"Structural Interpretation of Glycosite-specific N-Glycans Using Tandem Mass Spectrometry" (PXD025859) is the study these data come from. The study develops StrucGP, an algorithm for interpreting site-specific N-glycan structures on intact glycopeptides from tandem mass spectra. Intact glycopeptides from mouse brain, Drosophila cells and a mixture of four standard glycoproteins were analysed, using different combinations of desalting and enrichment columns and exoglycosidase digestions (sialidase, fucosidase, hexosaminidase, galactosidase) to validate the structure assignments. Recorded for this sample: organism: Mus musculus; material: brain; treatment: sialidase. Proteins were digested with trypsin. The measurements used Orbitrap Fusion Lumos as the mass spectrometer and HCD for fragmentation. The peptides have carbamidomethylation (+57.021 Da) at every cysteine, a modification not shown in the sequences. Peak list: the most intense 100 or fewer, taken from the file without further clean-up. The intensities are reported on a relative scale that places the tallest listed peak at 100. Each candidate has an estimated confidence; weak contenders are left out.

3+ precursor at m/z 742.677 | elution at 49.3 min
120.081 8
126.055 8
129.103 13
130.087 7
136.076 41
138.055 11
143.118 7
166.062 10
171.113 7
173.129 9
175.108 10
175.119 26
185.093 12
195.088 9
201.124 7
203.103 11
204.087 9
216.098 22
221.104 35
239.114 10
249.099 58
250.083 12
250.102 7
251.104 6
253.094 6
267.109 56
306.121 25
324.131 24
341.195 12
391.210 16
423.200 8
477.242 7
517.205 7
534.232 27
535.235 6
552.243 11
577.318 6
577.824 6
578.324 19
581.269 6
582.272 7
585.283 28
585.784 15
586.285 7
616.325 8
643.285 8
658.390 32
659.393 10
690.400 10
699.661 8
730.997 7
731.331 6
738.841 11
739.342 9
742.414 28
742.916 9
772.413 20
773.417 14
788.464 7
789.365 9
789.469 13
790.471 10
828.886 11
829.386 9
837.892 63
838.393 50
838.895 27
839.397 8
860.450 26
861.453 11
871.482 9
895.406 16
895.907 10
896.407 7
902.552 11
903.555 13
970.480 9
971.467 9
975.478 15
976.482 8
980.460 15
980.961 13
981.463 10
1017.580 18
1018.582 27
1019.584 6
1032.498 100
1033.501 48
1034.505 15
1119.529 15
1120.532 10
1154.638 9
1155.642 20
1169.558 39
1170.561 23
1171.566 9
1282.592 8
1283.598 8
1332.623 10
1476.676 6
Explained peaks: 175.119 is y1; 658.390 is y5; 860.450 is y7; 975.478 is y8; 1032.498 is y9; 1169.558 is y10; 585.283 is y10(2+); 1332.623 is y11; 1476.676 is y13; 738.841 is y13(2+); 789.365 is y14(2+); 837.892 is y15(2+); 895.406 is y16(2+); 980.460 is y18(2+); 699.661 is y19(3+); 267.109 is b2; 324.131 is b3; 552.243 is b5; 828.886 is y15-18(2+); 249.099 is b2-18; 306.121 is b3-18; 534.232 is b5-18; 239.114 is a2; 143.118 is GI-28 internal; 171.113 is GI internal; 195.088 is HG internal; 251.104 is SY internal; 423.200 is HGID internal; 643.285 is PTGSYH internal; 136.076 is imm Y; 250.102 is b2-18 13C; 535.235 is b5-18 13C; 585.784 is y10(2+) 13C; 586.285 is y10(2+) 13C2; 659.393 is y5 13C; 739.342 is y13(2+) 13C; 829.386 is y15-18(2+) 13C; 838.393 is y15(2+) 13C; 838.895 is y15(2+) 13C2; 839.397 is y15(2+) 13C3; 861.453 is y7 13C; 895.907 is y16(2+) 13C; 896.407 is y16(2+) 13C2; 976.482 is y8 13C; 980.961 is y18(2+) 13C; 981.463 is y18(2+) 13C2; 1033.501 is y9 13C; 1034.505 is y9 13C2; 1170.561 is y10 13C; 1171.566 is y10 13C2
Plausible peptides:
1. EHGIDPTGSYHGDSDLQLER (99%)
Modified residues: none; Calculated mass: 2224.9985 Da; Cleavages seen: 14 of 19; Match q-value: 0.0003; Peptide ends: one end was not made by the enzyme; Stretches of unproven order: G8-S9, S14-D15, L16-E19